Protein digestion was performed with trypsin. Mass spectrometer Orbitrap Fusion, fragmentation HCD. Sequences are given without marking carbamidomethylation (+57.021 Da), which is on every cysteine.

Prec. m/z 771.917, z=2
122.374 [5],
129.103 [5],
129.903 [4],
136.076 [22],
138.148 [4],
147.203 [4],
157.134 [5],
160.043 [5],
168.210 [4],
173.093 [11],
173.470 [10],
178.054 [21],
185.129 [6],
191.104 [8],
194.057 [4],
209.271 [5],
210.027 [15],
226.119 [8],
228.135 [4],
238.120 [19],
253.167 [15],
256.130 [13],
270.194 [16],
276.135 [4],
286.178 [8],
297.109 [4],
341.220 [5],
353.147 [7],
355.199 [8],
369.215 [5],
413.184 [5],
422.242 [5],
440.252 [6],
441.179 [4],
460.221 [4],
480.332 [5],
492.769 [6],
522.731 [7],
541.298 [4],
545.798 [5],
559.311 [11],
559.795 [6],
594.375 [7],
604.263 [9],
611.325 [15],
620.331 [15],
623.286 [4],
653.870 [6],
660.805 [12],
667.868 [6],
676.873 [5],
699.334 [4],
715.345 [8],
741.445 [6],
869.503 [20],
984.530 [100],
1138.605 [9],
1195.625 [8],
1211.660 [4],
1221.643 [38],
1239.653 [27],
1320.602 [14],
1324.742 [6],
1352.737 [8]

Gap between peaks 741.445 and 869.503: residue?
The gap equals 128.058 and corresponds to glutamine (Q), which has a residue mass of 128.059.

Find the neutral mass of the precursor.
The neutral mass is 1541.819 Da, from (m/z − 1.00728) × 2.

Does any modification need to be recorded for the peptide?
No.

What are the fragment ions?
191.104 = y2 +AT; 559.311 = y6; 270.194 = b2 +LR; 480.332 = b4 +PI; 594.375 = b5 +N; 741.445 = b6 +F; 869.503 = b7 +Q; 984.530 = b8 +D; 492.769 = b8^2; 541.298 = b9^2 +P; 1138.605 = b10 +G; 1239.653 = b11 +T; 620.331 = b11^2; 1352.737 = b12 +I; 676.873 = b12^2; 173.093 = y2-H2O; 286.178 = y3-H2O; 253.167 = b2-NH3; 1221.643 = b11-H2O; 611.325 = b11-H2O^2; 667.868 = b12-H2O^2; 1211.660 = a11; 1324.742 = a12; 157.134 = internal-IA-CO; 185.129 = internal-IA; 228.135 = internal-IN; 238.120 = internal-PGT-H2O; 256.130 = internal-PGT; 276.135 = internal-FQ; 369.215 = internal-PGTI; 440.252 = internal-PGTIA; 715.345 = internal-PINFQD

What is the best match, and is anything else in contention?
LRPINFQDPGTIAT (prob. 99%)

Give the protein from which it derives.
Hypothetical (Monoheme) protein (KsCSTR_07900, Q1PZE7, Kuenenia stuttgartiensis), residues 181 to 194.

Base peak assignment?
What appears at m/z 984.530 is b8, namely the first 8 residues (LRPINFQD), charge 1+.

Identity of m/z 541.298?
Ion b9^2 is the peak at m/z 541.298: the first 9 residues (LRPINFQDP), charge 2+.